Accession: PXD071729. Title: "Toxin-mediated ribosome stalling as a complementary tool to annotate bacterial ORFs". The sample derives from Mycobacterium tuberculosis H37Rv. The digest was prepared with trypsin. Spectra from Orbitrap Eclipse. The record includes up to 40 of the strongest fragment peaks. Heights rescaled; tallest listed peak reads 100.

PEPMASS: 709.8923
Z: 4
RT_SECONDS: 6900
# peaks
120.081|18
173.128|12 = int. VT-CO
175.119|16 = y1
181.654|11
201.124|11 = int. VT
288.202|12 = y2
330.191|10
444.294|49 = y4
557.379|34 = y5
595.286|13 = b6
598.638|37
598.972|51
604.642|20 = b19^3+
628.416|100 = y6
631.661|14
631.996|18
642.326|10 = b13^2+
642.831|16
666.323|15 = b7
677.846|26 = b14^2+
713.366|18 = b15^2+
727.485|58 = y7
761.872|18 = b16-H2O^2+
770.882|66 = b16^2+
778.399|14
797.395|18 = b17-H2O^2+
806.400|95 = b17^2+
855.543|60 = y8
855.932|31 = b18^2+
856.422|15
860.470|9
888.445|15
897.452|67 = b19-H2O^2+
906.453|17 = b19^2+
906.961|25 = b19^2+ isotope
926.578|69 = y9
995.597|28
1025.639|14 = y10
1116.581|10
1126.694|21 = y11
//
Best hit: ESHAAVAPHLGVNAADAVTVAQVAIGVLR
Confidence: very high
Mods: none
Formula: C124H206N38O38
Monoisotopic mass: 2835.5355 Da
Error: +1.6 ppm
Cleavages seen: 17 of 28
Protein's organism: Mycobacterium tuberculosis
Neutral mass: 2835.540 Da
Order taken from the database: E1-V6, P8-N13, G26-V27